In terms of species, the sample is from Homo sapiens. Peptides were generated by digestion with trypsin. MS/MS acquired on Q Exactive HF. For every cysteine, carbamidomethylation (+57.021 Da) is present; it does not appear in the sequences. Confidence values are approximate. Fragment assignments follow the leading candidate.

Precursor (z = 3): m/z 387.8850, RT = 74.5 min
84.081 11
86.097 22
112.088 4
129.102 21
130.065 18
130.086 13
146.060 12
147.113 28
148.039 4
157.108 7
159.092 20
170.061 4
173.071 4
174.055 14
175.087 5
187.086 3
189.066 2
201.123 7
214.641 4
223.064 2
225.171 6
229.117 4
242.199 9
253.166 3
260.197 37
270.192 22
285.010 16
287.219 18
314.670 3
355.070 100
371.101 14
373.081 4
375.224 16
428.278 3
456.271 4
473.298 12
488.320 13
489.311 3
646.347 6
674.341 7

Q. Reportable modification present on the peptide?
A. Modified: yes (dioxidation on W4).

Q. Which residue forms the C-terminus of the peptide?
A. Lysine, symbol K.

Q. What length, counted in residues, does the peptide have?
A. Residue count: 8.

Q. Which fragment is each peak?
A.
84.081: imm K-17
86.097: imm L/I
112.088: imm R-17
129.102: y1-18
130.086: y1-17
147.113: y1
159.092: imm W
242.199: a2
253.166: b2-17
260.197: y2
270.192: b2
375.224: y3
428.278: a3
456.271: b3
646.347: a4
674.341: b4

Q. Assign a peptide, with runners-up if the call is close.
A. RLWW(diox)LDLK, very likely

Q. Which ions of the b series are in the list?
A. b2, b3 and b4.

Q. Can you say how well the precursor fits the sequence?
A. Taking 387.8854 as the calculated m/z, the error equals -0.9 ppm.

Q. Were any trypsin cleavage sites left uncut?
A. The sequence shows 1: after R1.